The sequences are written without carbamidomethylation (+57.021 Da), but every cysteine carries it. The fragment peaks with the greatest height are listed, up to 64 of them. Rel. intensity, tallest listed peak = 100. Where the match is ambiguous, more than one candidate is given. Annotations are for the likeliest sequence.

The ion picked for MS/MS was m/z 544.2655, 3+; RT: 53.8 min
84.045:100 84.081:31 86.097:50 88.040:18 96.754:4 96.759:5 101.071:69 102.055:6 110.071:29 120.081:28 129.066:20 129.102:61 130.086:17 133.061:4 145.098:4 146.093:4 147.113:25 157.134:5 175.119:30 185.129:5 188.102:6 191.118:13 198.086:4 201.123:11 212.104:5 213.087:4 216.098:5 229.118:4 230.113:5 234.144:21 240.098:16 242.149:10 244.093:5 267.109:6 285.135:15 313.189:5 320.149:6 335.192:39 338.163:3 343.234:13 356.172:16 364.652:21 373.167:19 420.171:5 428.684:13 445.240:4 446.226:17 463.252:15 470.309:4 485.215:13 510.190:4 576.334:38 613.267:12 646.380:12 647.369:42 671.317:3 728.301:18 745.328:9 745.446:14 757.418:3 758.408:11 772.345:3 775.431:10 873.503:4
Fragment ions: 147.113 (y_1 +K), 234.144 (y_2 +S), 335.192 (y_3 +T), 463.252 (y_4 +Q), 576.334 (y_5 +L), 647.369 (y_6 +A), 775.431 (y_7 +Q), 356.172 (b_3 +AFH), 485.215 (b_4 +E), 613.267 (b_5 +Q), 728.301 (b_6 +D), 364.652 (b_6++), 428.684 (b_7++ +Q), 129.102 (y_1-H2O), 130.086 (y_1-NH3), 445.240 (y_4-H2O), 446.226 (y_4-NH3), 757.418 (y_7-H2O), 758.408 (y_7-NH3), 338.163 (b_3-H2O), 420.171 (b_7-NH3++), 191.118 (a_2), 157.134 (int AL-CO), 185.129 (int AL), 212.104 (int QT-H2O), 216.098 (int QD-CO), 230.113 (int QT), 242.149 (int LQ), 244.093 (int QD), 267.109 (int HE), 285.135 (int FH), 313.189 (int QAL), 84.045 (imm E-H2O), 84.081 (imm K-NH3), 86.097 (imm L/I), 88.040 (imm D), 101.071 (imm Q), 102.055 (imm E), 110.071 (imm H), 120.081 (imm F)
Peptide candidates:
  AFHEQDQQALQTSK (99%)
Modified residues: none
Explained intensity: 80%
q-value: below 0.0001
Observed mass: 1629.775 Da
Stretches of unproven order: A1-H3

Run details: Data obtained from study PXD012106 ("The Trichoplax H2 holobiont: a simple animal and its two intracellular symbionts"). Organism of origin: Trichoplax sp. H2. Experimental condition: material: whole animals. Protease: trypsin. Tandem mass spectra were obtained on Q Exactive by means of HCD fragmentation.